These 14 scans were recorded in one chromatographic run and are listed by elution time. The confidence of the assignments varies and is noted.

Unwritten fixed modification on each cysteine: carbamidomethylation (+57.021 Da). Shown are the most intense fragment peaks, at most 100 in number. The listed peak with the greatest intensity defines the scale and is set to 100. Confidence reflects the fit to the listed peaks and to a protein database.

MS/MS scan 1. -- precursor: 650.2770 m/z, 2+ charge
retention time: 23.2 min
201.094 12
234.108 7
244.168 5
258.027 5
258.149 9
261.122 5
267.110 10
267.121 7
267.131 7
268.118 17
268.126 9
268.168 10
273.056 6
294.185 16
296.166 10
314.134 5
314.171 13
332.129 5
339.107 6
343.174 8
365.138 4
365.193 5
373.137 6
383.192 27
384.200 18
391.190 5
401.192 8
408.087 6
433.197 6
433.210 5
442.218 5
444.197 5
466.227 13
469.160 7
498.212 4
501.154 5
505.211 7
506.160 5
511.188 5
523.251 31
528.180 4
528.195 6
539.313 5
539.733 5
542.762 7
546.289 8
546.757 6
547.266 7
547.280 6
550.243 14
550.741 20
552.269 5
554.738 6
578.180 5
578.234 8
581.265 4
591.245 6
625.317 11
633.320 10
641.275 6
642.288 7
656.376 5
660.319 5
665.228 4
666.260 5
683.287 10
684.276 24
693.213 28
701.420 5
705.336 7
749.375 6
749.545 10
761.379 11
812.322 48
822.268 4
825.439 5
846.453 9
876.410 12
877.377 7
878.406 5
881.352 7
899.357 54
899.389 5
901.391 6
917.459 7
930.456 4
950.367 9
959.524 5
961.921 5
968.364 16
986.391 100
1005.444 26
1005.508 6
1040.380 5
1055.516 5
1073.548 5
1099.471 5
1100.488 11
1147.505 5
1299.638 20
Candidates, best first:
  EALSSECGGDFK [very high]
Elemental formula: C53H82N14O22S
Explained intensity: 37%
Bonds covered: 8 of 11
Residues the ladder does not order: E1-A2, G9-D10, F11-K12
Peaks accounted for: 294.185: y2 | 296.166: b3-H2O | 314.171: b3 | 383.192: b4-H2O | 466.227: y4 | 523.251: y5 | 550.243: y10(2+) | 641.275: p-H2O(2+) | 666.260: y6-NH3 | 683.287: y6 | 812.322: y7 | 881.352: y8-H2O | 899.357: y8 | 968.364: y9-H2O | 986.391: y9 | 1099.471: y10

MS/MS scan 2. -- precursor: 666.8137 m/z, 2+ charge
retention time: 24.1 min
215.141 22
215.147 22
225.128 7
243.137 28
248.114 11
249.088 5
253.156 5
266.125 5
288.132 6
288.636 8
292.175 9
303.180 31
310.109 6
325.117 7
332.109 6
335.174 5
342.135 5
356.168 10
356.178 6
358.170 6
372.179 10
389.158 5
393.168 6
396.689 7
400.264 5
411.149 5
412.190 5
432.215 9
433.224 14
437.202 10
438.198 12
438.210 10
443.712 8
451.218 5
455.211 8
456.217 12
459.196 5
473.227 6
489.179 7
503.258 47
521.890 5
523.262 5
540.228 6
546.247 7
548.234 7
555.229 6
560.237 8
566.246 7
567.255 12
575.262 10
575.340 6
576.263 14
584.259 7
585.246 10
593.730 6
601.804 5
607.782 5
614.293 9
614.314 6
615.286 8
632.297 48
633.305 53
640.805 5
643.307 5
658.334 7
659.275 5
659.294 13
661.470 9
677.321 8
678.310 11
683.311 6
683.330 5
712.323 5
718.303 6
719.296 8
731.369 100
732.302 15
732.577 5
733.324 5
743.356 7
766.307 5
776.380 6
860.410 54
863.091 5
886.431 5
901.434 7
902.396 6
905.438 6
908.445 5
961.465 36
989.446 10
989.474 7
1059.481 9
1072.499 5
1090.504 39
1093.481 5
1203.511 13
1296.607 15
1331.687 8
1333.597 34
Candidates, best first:
  ELETEVEAEQR [very high]
Elemental formula: C54H89N15O24
Explained intensity: 40%
Bonds covered: 8 of 10
Residues the ladder does not order: E1-L2, Q10-R11
Peaks accounted for: 215.141: a2 | 225.128: b2-H2O | 243.137: b2 | 303.180: y2 | 372.179: b3 | 432.215: y3 | 455.211: b4-H2O | 473.227: b4 | 503.258: y4 | 584.259: b5-H2O | 614.293: y5-H2O | 632.297: y5 | 683.330: b6-H2O | 731.369: y6 | 860.410: y7 | 961.465: y8 | 1072.499: y9-H2O | 1090.504: y9

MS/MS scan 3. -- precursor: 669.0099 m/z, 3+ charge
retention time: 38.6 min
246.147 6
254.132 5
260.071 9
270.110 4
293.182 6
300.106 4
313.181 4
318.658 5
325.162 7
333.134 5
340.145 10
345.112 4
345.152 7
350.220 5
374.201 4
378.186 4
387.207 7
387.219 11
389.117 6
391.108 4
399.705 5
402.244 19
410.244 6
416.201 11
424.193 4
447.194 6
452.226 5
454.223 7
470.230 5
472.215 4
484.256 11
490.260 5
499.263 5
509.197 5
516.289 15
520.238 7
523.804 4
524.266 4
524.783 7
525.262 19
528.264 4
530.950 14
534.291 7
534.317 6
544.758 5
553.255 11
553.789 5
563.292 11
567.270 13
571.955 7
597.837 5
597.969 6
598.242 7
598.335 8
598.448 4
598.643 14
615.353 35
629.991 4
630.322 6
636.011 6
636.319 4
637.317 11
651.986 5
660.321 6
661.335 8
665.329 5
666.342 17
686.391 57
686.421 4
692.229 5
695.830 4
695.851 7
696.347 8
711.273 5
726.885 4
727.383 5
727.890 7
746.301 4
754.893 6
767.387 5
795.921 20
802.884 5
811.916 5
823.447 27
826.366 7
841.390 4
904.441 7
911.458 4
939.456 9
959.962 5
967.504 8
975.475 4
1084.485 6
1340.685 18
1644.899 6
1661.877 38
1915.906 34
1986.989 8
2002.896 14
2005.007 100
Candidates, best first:
  VNMAHLCIVGSHAVNGVAR [very high]
Elemental formula: C84H141N29O24S2
Explained intensity: 46%
Bonds covered: 12 of 18
Residues the ladder does not order: V1-N2, M3-A4, G10-S11, G16-R19
Peaks accounted for: 325.162: b6-NH3(2+) | 340.145: int. MAH | 387.207: int. LCI | 402.244: y4 | 416.201: b4 | 470.230: b8(2+) | 484.256: y10(2+) | 499.263: y5-NH3 | 516.289: y5 | 524.266: int. HLCI | 524.783: y11-H2O(2+) | 525.262: a5 | 553.255: b5 | 597.969: y17(3+) | 598.335: y6-NH3 | 615.353: y6 | 660.321: b12(2+) | 661.335: y13-H2O(2+) | 666.342: b6 | 686.391: y7 | 695.830: b13(2+) | 726.885: y14(2+) | 727.383: y14(2+) 13C | 727.890: y14(2+) 13C2 | 823.447: y8 | 826.366: b7 | 911.458: a8 | 939.456: b8 | 967.504: y10 | 2005.007: p

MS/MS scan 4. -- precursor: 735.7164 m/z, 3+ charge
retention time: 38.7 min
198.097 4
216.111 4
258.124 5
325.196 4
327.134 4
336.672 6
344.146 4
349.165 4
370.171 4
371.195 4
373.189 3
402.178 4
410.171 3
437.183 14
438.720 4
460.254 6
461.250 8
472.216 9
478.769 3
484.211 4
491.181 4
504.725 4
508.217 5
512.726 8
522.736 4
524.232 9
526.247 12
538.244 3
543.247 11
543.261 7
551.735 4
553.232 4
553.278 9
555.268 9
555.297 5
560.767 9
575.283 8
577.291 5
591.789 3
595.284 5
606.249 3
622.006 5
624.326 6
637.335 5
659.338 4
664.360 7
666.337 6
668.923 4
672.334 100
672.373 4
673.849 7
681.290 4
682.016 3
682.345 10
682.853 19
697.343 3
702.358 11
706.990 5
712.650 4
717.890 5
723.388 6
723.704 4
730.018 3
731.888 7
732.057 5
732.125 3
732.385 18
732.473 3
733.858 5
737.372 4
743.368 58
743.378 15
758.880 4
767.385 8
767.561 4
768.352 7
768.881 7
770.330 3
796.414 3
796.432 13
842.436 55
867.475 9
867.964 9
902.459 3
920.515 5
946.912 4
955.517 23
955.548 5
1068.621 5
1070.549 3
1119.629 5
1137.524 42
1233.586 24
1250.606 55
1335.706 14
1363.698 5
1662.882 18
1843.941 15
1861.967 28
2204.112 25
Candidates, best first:
  AGSQQAASEHGIIIVAPDTSPR [very high]
Elemental formula: C93H153N29O33
Explained intensity: 56%
Bonds covered: 13 of 21
Residues the ladder does not order: A1-Q4, S8-H10, T19-R22
Peaks accounted for: 327.134: b4-NH3 | 336.672: y6(2+) | 460.254: y4 | 472.216: b5 | 484.211: b10(2+) | 512.726: b11(2+) | 543.247: b6 | 575.283: y5 | 672.334: y6 | 673.849: b14-NH3(2+) | 682.345: b14(2+) | 731.888: b15(2+) | 743.368: y7 | 758.880: b16-NH3(2+) | 796.432: y15(2+) | 842.436: y8 | 867.475: y17(2+) | 955.517: y9 | 1068.621: y10 | 1137.524: b12 | 1233.586: b13-NH3 | 1250.606: b13 | 1335.706: a14 | 1363.698: b14 | 1662.882: y16 | 1843.941: y18-H2O | 1861.967: y18

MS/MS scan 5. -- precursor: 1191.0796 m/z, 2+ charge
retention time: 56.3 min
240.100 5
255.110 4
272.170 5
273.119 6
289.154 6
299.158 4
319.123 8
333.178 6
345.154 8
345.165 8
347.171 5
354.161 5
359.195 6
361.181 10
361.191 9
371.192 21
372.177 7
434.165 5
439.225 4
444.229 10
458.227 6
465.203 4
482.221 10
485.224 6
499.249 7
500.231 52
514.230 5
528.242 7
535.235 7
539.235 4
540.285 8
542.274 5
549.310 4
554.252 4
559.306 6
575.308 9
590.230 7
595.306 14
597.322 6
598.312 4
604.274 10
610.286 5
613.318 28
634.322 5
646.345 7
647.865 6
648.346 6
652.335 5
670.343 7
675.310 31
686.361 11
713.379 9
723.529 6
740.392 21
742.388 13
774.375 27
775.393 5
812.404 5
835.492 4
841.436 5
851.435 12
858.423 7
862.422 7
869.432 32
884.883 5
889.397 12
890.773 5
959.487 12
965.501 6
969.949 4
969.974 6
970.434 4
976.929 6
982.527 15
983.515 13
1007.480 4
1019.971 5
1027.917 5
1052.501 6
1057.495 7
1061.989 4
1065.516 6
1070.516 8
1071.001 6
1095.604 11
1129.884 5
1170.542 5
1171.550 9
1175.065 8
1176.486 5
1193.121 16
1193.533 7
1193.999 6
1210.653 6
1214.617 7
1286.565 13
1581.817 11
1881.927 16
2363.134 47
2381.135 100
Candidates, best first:
  ELQELGAQIVDNPAEVADQADR [high]
Elemental formula: C99H161N29O39
Explained intensity: 31%
Bonds covered: 10 of 21
Residues the ladder does not order: E1-Q3, A7-Q8, V10-E15, D18-Q19, A20-R22
Peaks accounted for: 273.119: y2-NH3 | 354.161: b3-NH3 | 361.181: y3 | 371.192: b3 | 482.221: b4-H2O | 500.231: b4 | 595.306: b5-H2O | 604.274: y5 | 613.318: b5 | 652.335: b6-H2O | 670.343: b6 | 675.310: y6 | 774.375: y7 | 841.436: a8 | 851.435: b8-H2O | 869.432: b8 | 965.501: b9-NH3 | 982.527: b9 | 1881.927: y18

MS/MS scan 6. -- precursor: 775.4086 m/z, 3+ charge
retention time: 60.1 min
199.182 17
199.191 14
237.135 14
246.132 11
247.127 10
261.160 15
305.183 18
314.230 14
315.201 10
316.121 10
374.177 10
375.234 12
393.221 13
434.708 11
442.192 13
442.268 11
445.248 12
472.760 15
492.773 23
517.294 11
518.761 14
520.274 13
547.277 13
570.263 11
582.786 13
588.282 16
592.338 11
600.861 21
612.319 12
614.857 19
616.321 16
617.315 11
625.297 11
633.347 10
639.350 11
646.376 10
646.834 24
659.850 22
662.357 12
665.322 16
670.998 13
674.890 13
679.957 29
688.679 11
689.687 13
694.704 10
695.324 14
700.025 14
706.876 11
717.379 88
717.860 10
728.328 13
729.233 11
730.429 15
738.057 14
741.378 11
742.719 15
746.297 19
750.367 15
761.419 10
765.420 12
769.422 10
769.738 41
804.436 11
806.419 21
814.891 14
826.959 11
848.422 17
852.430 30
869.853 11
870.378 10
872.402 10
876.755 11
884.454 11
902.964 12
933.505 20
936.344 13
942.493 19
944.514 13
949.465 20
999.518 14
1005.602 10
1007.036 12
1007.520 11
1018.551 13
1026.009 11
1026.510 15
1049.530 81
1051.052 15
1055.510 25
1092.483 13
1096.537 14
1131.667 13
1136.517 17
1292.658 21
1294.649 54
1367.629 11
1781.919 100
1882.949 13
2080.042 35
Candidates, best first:
  LLSQTGPVHVPVFTMAVEVDGK [high]
Elemental formula: C105H170N26O31S
Explained intensity: 34%
Bonds covered: 10 of 21
Residues the ladder does not order: S3-Q4, G6-H9, P11-V12, A16-V17, E18-K22
Peaks accounted for: 199.182: a2 | 442.268: b4 | 445.248: int. PVFT | 547.277: y5 | 614.857: b12(2+) | 646.834: y12(2+) | 700.025: y20(3+) | 717.379: y7 | 769.422: p-H2O(3+) | 769.738: p-NH3(3+) | 804.436: b15(2+) | 848.422: y8 | 933.505: b9 | 949.465: y9 | 1049.530: y20(2+) | 1096.537: y10 | 1292.658: y12 | 1781.919: y17 | 1882.949: y18 | 2080.042: y20-H2O

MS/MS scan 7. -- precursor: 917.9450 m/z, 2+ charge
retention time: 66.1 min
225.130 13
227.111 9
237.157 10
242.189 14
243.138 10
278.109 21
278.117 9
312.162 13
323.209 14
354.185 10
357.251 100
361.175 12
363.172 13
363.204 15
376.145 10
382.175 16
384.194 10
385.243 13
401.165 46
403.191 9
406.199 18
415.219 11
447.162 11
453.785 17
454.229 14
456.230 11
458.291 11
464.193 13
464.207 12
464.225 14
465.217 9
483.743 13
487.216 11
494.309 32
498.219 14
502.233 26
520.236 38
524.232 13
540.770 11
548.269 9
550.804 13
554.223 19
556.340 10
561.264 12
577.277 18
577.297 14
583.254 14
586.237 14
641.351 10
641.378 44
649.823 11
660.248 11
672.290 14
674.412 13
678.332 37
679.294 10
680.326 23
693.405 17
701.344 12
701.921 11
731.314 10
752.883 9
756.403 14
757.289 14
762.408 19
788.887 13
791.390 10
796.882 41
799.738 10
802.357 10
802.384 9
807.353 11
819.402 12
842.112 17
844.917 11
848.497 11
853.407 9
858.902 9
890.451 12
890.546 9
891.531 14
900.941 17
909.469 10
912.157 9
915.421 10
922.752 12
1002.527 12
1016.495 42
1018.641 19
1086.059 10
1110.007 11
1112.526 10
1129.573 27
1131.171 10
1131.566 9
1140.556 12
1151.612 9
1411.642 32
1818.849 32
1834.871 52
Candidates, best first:
  ELYNWLEMDFHPLK [very high]
Elemental formula: C87H123N19O23S
Explained intensity: 29%
Bonds covered: 9 of 13
Residues the ladder does not order: E1-L2, E7-M8, P12-K14
Peaks accounted for: 243.138: b2 | 357.251: y3 | 406.199: b3 | 464.193: int. YNW | 494.309: y4 | 502.233: b4-H2O | 520.236: b4 | 577.277: int. LYNW | 641.378: y5 | 649.823: y10-NH3(2+) | 731.314: b11-NH3(2+) | 756.403: y6 | 796.882: y12(2+) | 802.384: b6-NH3 | 819.402: b6 | 844.917: y13-NH3(2+) | 1016.495: y8 | 1129.573: y9

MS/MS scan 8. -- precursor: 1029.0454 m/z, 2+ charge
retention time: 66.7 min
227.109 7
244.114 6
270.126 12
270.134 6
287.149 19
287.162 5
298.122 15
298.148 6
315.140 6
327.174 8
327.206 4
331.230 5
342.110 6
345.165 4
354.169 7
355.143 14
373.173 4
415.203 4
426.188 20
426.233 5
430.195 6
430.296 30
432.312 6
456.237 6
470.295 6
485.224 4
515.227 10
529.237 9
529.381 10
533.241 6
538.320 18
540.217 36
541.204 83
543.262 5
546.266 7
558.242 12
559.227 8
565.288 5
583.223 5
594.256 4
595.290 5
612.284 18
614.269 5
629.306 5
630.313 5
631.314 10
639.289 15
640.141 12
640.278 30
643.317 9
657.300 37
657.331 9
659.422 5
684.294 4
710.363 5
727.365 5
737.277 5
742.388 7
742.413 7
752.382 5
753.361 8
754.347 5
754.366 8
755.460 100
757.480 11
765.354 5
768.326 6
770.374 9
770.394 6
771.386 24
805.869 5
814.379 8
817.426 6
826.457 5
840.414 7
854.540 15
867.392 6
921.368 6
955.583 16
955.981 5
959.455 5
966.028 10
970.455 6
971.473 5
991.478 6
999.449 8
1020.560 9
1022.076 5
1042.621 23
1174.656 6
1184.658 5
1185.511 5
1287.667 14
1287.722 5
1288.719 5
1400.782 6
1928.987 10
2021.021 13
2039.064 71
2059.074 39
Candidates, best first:
  QWGADVINMTSVPEVVLAK [very high]
Elemental formula: C92H149N23O28S
Explained intensity: 45%
Bonds covered: 10 of 18
Residues the ladder does not order: G3-V6, N8-M9, T10-S11, P13-E14, L17-K19
Peaks accounted for: 287.149: a2 | 298.122: b2-NH3 | 315.140: b2 | 331.230: y3 | 355.143: b3-NH3 | 430.296: y4 | 529.381: y5 | 538.320: int. PEVVL | 540.217: b5-H2O | 541.204: b5-NH3 | 629.306: a6 | 639.289: b6-H2O | 640.278: b6-NH3 | 657.300: b6 | 742.388: a7 | 752.382: b7-H2O | 753.361: b7-NH3 | 755.460: y7 | 770.374: b7 | 854.540: y8 | 867.392: b8-NH3 | 1042.621: y10 | 1287.722: y12 | 1288.719: y12 13C | 1400.782: y13 | 1928.987: y18

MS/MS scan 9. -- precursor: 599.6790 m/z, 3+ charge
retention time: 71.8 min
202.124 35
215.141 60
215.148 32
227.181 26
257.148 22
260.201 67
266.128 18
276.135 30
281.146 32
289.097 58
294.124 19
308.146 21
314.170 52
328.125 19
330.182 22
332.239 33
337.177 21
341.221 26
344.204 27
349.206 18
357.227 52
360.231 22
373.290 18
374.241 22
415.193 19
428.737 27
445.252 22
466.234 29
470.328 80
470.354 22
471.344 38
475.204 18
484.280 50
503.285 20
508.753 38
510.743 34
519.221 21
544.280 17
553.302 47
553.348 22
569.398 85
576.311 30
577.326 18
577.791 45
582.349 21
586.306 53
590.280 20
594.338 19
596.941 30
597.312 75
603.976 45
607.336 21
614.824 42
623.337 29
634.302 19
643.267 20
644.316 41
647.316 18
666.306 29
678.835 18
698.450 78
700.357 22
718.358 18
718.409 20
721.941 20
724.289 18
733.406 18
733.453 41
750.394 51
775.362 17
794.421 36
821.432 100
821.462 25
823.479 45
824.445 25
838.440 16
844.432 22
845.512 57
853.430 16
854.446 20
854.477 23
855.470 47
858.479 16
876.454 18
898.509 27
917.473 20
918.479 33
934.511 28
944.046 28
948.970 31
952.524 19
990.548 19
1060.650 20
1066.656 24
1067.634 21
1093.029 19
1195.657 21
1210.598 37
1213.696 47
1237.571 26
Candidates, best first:
  ELLFHQALFEVPLLK [high]
Elemental formula: C88H137N19O21
Explained intensity: 23%
Bonds covered: 6 of 14
Residues the ladder does not order: E1-F4, H5-L8, P12-L13, L14-K15
Peaks accounted for: 215.141: a2 | 260.201: y2 | 374.241: int. LLF | 470.328: y4 | 503.285: b4 | 569.398: y5 | 614.824: b10(2+) | 698.450: y6 | 750.394: b6-H2O | 821.432: b7-H2O | 845.512: y7 | 934.511: b8-H2O | 952.524: b8

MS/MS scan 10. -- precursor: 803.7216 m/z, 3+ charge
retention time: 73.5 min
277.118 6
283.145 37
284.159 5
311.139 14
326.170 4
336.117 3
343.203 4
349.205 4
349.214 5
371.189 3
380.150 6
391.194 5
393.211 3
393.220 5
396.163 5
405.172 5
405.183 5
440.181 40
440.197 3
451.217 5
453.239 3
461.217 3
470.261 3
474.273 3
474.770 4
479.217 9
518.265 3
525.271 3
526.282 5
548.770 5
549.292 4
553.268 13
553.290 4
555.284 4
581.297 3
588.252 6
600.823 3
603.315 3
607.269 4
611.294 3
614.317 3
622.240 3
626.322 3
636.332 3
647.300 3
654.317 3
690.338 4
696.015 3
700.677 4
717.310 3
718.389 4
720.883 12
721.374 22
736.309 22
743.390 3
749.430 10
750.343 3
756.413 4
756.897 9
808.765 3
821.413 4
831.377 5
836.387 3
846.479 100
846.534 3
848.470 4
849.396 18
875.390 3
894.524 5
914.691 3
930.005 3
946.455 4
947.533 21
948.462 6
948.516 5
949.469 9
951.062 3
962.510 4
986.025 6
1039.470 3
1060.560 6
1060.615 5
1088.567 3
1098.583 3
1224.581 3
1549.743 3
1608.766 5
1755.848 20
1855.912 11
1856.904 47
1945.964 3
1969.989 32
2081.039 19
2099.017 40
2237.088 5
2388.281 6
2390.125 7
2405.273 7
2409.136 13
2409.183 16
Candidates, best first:
  YFEITDEAPFVHYLSTFTTK [high]
Elemental formula: C115H161N23O34
Explained intensity: 36%
Bonds covered: 8 of 19
Residues the ladder does not order: Y1-F2, D6-E7, P9-V11, H12-F17, T18-K20
Peaks accounted for: 283.145: a2 | 311.139: b2 | 349.205: y3 | 440.181: b3 | 451.217: int. TFTT | 525.271: a4 | 549.292: y9(2+) | 553.268: b4 | 626.322: a5 | 654.317: b5 | 720.883: y12(2+) | 756.413: y13(2+) | 948.462: b16-H2O(2+) | 1755.848: y15 | 1856.904: y16 | 1969.989: y17 | 2081.039: y18-H2O | 2099.017: y18

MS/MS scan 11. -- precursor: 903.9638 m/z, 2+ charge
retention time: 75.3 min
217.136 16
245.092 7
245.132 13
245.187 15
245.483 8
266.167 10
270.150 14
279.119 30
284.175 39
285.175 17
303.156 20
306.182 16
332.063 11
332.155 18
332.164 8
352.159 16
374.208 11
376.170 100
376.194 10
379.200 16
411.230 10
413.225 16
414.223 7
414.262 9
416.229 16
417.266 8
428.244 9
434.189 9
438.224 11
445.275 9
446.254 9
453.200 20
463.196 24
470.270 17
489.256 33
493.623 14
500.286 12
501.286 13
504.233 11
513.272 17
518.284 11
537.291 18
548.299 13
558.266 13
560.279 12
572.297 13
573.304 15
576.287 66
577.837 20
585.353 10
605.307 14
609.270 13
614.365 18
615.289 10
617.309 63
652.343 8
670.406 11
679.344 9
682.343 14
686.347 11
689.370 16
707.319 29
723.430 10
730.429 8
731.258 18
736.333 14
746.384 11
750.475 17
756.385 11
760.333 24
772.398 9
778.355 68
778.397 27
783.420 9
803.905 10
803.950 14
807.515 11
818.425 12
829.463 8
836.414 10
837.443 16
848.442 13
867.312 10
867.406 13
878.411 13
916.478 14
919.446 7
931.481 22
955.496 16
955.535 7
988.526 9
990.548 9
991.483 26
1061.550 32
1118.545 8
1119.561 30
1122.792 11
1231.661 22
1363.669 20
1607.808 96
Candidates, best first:
  LSPFMLGALVAMYEHK [very high]
Elemental formula: C84H131N19O21S2
Explained intensity: 19%
Bonds covered: 8 of 15
Residues the ladder does not order: L1-S2, P3-M5, A8-V10, Y13-E14, H15-K16
Peaks accounted for: 284.175: y2 | 558.266: b5-H2O | 576.287: b5 | 689.370: b6 | 707.319: y5 | 746.384: b7 | 760.333: y6-H2O | 778.355: y6 | 803.905: y14(2+) | 1061.550: y9 | 1231.661: b12

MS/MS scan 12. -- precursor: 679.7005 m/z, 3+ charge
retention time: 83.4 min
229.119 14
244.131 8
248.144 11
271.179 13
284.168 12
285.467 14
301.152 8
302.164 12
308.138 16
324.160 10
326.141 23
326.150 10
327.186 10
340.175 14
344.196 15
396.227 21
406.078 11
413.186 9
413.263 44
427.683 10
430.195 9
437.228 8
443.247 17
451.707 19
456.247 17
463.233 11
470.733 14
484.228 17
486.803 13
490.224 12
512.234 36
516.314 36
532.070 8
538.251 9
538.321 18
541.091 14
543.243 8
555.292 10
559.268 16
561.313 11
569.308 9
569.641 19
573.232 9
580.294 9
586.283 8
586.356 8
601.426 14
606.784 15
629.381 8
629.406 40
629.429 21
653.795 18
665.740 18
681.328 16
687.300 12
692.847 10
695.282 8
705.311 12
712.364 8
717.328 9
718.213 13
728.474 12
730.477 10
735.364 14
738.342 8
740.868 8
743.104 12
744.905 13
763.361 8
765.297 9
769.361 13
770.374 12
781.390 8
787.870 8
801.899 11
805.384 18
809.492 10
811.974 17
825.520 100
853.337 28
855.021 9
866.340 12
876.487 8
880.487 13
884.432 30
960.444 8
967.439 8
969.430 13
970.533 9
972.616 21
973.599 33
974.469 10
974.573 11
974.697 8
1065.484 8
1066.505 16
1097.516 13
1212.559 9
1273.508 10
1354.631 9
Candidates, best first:
  TSHWPEDIVFPVLDILR [very high]
Elemental formula: C96H145N23O26
Explained intensity: 30%
Bonds covered: 8 of 16
Residues the ladder does not order: T1-H3, P5-D7, I8-V9, D14-R17
Peaks accounted for: 271.179: y2-NH3 | 308.138: b3-H2O | 326.150: b3 | 344.196: int. VFP | 413.263: y7(2+) | 484.228: a4 | 486.803: y8(2+) | 512.234: b4 | 516.314: y4 | 538.321: int. PVLDI | 606.784: b10(2+) | 629.406: y5 | 728.474: y6 | 825.520: y7 | 853.337: b7 | 1065.484: b9 | 1212.559: b10

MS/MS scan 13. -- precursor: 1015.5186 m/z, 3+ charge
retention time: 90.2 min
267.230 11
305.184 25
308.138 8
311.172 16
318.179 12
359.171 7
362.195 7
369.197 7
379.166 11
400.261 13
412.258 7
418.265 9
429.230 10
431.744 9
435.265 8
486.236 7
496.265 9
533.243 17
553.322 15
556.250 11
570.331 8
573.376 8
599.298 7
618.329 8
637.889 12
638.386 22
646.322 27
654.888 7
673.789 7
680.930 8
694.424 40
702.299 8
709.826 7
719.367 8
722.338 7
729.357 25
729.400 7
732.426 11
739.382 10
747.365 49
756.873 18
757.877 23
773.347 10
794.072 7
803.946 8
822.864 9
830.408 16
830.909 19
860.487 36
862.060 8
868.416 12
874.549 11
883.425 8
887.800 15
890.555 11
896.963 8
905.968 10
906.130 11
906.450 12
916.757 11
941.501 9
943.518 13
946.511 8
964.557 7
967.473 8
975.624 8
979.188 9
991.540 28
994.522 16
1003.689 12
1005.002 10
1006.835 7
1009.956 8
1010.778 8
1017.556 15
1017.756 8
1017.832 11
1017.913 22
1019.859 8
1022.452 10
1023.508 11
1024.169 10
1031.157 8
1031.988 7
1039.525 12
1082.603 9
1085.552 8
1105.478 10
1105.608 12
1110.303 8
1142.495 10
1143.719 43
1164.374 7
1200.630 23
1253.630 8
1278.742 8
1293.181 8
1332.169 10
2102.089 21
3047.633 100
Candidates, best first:
  EQAGFITPVPGGVGPMTVAMLMQNTVLSAK [high]
Elemental formula: C134H222N34O40S3
Explained intensity: 26%
Bonds covered: 11 of 29
Residues the ladder does not order: E1-F5, P8-V9, P10-V13, G14-A19, M20-L21, N24-V26, S28-K30
Peaks accounted for: 305.184: y3 | 311.172: int. VPGG | 318.179: int. GFI | 400.261: y4-H2O | 418.265: y4 | 496.265: y9(2+) | 533.243: b5 | 618.329: y11(2+) | 646.322: b6 | 729.357: b7-H2O | 732.426: y7 | 747.365: b7 | 860.487: y8 | 991.540: y9 | 994.522: y20-NH3(2+) | 1023.508: b10-NH3 | 1253.630: b13 | 2102.089: y21

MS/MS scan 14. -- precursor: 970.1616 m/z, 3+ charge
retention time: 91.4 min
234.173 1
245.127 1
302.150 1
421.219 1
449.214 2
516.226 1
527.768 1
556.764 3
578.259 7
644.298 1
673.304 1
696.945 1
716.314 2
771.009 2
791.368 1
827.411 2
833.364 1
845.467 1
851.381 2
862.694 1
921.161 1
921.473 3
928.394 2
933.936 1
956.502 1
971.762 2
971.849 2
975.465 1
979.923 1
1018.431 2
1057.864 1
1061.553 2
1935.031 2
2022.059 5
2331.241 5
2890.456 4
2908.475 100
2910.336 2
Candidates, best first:
  FPGFEPLTPWILDLLGHSAVMNNPSR [low]
Peaks accounted for: 245.127: b2 | 302.150: b3 | 421.219: a4 | 449.214: b4 | 556.764: y10(2+) | 578.259: b5 | 975.465: y9 | 2331.241: y21 | 2908.475: p

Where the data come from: Cleaved with trypsin. Acquisition was done on timsTOF Pro.